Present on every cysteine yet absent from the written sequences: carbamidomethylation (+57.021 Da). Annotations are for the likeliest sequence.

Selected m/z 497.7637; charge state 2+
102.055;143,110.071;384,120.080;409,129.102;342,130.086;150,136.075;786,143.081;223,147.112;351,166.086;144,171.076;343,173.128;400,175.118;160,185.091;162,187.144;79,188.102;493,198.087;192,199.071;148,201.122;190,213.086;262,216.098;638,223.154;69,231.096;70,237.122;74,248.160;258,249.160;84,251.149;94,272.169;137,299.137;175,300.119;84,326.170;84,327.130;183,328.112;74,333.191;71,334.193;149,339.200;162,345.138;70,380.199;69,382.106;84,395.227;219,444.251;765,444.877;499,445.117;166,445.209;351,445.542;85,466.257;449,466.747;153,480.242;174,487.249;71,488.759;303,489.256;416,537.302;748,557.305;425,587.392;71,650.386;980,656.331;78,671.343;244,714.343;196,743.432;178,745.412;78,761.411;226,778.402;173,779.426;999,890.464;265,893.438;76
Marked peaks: 102.055 (immonium E); 120.080 (immonium F); 129.102 (y1-H2O); 130.086 (y1-NH3); 143.081 (AA internal); 147.112 (y1); 188.102 (a2); 198.087 (b2-H2O); 199.071 (b2-NH3); 213.086 (TE-H2O internal); 216.098 (b2); 231.096 (TE internal); 248.160 (y2); 327.130 (b3-H2O); 328.112 (b3-NH3); 345.138 (b3); 395.227 (y3); 466.257 (y4); 488.759 (parent-H2O++); 489.256 (parent-NH3++); 537.302 (y5); 650.386 (y6); 761.411 (y7-H2O); 779.426 (y7)
Possible identities:
#1 NTELAAFTK, probability 0.99
Molecular formula: C44H71N11O15
Monoisotopic mass: 993.5131 Da
Precursor mass error: -0.3 ppm
Bonds covered: 7 of 8
Source protein: Protein S100-A11 (S100A11, P31949)
Protein positions: 44-52
Measured neutral mass: 993.513 Da
Termini: one end was not made by the enzyme
Order not fixed by the main ion series: N1-T2

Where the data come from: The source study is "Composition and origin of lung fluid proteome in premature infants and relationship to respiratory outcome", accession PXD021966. In terms of species, the sample is from Homo sapiens. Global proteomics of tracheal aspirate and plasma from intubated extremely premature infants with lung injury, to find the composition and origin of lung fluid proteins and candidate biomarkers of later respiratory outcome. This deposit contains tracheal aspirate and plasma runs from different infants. Experimental condition: material: tracheal aspirate; clinical group: intubated premature infant with lung injury. The digest was prepared with trypsin. The spectra come from Q Exactive, and fragmentation was by HCD.